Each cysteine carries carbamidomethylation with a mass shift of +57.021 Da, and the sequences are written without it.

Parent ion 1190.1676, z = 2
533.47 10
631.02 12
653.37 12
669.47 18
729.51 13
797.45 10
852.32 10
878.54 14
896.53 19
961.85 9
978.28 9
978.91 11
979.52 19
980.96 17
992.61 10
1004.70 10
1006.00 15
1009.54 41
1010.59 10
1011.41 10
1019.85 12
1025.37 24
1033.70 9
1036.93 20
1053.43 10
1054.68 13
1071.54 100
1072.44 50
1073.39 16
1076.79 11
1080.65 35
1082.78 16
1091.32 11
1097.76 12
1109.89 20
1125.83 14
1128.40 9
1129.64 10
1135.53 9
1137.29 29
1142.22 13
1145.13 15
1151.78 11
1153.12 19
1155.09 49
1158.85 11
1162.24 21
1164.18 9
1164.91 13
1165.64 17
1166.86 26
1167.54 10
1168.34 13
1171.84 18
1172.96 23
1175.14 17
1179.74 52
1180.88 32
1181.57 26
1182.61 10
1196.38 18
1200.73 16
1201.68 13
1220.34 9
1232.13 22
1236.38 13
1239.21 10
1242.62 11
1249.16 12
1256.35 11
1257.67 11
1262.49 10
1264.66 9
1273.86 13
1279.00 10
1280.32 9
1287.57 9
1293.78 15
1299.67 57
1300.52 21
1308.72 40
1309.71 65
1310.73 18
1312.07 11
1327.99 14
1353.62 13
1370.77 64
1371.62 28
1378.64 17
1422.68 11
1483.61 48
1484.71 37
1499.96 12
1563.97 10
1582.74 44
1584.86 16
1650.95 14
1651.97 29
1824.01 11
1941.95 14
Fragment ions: [(729.51, "y7"), (1071.54, "y11"), (1200.73, "y12"), (1299.67, "y13"), (1370.77, "y14"), (1483.61, "y15"), (1582.74, "y16"), (1824.01, "y18"), (1082.78, "y21 2+"), (669.47, "b6"), (797.45, "b7"), (896.53, "b8"), (1009.54, "b9"), (1080.65, "b10"), (1179.74, "b11"), (1308.72, "b12"), (1563.97, "b15"), (1650.95, "b16"), (1353.62, "y14-NH3"), (878.54, "b8-H2O"), (992.61, "b9-NH3"), (1010.59, "b9 isotope"), (1072.44, "y11 isotope"), (1180.88, "b11 isotope"), (1201.68, "y12 isotope"), (1300.52, "y13 isotope"), (1371.62, "y14 isotope"), (1484.71, "y15 isotope")]
Interpretation: SKNPELKVIAVEPTGSPVLSEGK (confidence 0.50) or SKNPEIKVIAVEPTGSPVLSEGK (confidence 0.50)

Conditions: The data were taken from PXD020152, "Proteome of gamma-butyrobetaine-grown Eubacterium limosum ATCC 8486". Sampled organism(s): Eubacterium limosum. Conditions of this sample: strain: ATCC 8486; genome: CP019962.1; material: cells; treatment: gamma-butyrobetaine as growth substrate; dose: 50 mM; medium: defined anaerobic low salt medium. Proteolysis: trypsin. The instrument used was Orbitrap Fusion. Fragments were measured at unit resolution, so match them within 0.5 m/z.